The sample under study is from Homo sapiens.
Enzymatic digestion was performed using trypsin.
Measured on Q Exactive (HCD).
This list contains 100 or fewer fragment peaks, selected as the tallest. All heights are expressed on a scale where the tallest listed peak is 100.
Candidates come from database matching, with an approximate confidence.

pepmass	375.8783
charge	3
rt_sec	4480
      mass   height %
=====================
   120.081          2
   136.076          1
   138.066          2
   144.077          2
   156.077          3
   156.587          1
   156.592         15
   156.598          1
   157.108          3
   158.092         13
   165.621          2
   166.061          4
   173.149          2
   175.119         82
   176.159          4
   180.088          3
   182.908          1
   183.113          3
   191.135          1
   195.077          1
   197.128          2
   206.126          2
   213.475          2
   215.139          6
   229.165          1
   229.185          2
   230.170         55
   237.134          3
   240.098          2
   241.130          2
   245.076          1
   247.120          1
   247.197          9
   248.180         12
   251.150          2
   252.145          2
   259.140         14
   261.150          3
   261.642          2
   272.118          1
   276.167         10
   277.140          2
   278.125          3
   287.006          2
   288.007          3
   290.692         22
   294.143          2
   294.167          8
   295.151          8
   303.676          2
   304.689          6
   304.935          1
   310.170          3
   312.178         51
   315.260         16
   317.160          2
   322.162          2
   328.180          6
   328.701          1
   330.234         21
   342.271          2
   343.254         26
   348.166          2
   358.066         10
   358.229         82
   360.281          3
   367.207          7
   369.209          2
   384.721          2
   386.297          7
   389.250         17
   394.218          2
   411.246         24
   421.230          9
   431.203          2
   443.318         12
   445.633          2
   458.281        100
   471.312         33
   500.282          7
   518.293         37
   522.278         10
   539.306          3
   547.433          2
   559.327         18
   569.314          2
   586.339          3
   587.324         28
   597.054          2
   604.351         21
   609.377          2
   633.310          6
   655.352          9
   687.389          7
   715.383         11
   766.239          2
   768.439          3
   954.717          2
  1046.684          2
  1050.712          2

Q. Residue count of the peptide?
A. It contains 7 residues.

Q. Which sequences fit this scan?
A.
1. (tmt)-IDEQVHR (confident, 99%)

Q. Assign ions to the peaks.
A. y2^2 (156.592), y1-18 (157.108), y1-17 (158.092), y1 (175.119), y3^2 (206.126), intact tag (230.170), int VH (237.134), int DE (245.076), y4-17^2 (261.642), y2-18 (294.167), y2-17 (295.151), y2 (312.178), a1 (315.260), b1 (343.254), y3-17 (394.218), y3 (411.246), b2 (458.281), y4-17 (522.278), y4 (539.306), a3 (559.327), b3-18 (569.314), b3 (587.324), a4 (687.389), b4 (715.383)
Looks chimeric with: (tmt)-QLHEITR (3+), giving y2 (276.167), y3 (389.250), b2 (471.312), y4 (518.293), y5 (655.352), y6 (768.439)